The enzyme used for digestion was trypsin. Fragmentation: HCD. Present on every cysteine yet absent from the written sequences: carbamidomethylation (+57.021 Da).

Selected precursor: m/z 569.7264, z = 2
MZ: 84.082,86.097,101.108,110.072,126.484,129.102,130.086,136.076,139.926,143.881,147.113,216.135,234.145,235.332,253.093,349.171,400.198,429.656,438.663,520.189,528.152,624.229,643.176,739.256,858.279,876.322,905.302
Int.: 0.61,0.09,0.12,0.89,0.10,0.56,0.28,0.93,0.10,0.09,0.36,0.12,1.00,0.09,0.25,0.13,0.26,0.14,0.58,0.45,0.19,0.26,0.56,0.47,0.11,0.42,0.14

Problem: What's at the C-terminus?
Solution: Lysine [K].

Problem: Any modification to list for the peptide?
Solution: No reportable modification.

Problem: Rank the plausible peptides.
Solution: VYHDCDDSK
ID confidence: 0.99
Could also be: none found

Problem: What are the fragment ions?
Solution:
84.082 immonium K-17
101.108 immonium K
110.072 immonium H
129.102 y1-18
130.086 y1-17
136.076 immonium Y
147.113 y1
216.135 y2-18
234.145 y2
253.093 internal-HD
349.171 y3
400.198 b3
429.656 y7-18^2
438.663 y7^2
520.189 y8^2
528.152 internal-HDCD
624.229 y5
739.256 y6
876.322 y7
905.302 b7

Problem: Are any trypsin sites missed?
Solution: None present.

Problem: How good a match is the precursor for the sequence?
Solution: Calc. m/z 569.7271, error -1.3 ppm.